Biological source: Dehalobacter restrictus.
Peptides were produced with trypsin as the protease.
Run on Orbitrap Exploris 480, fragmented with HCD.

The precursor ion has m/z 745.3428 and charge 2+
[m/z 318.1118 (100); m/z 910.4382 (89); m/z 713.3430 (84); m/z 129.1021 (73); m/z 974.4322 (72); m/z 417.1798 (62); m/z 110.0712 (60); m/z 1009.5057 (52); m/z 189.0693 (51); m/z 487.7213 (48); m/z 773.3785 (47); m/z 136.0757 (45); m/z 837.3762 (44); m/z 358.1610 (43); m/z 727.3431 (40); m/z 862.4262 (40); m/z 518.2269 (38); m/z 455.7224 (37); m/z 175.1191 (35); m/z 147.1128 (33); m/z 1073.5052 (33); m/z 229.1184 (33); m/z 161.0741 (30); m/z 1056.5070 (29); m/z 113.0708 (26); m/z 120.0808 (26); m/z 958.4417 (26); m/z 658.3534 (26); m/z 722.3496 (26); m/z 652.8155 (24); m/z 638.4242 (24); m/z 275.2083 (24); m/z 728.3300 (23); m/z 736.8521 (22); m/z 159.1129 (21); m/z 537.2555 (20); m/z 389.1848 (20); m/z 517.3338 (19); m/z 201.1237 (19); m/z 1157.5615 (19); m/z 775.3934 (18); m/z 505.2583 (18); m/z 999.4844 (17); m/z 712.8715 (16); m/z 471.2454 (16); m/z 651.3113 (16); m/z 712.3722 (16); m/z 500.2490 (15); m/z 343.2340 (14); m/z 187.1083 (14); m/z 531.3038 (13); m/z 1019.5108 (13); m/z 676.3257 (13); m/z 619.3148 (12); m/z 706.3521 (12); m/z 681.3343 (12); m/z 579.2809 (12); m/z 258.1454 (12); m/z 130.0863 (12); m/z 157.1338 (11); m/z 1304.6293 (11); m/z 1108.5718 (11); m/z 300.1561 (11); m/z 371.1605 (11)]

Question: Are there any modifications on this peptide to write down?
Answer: Yes. To report: oxidation on M10.

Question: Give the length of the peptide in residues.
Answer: Number of residues: 13.

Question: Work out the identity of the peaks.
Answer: 175.12 -> y1 | 651.31 -> y5 | 722.35 -> y6 | 837.38 -> y7 | 974.43 -> y8 | 487.72 -> y8^2+ | 1073.51 -> y9 | 537.26 -> y9^2+ | 189.07 -> b2 | 318.11 -> b3 | 417.18 -> b4 | 658.35 -> y6-64 | 773.38 -> y7-64 | 910.44 -> y8-64 | 455.72 -> y8-64^2+ | 1009.51 -> y9-64 | 505.26 -> y9-64^2+ | 1108.57 -> y10-64 | 161.07 -> a2 | 389.18 -> a4 | 713.34 -> precursor-64^2+ | 110.07 -> immonium H

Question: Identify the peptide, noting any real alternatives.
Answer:
#1 GMEVVHDAEM(ox)LSR - 0.99

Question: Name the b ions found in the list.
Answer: b2, b3 and b4.

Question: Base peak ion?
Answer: m/z 318.1118 corresponds to b3, i.e. the first 3 residues (GME), charge 1+.

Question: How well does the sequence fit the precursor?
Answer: Expected m/z 745.3423; deviation +0.6 ppm.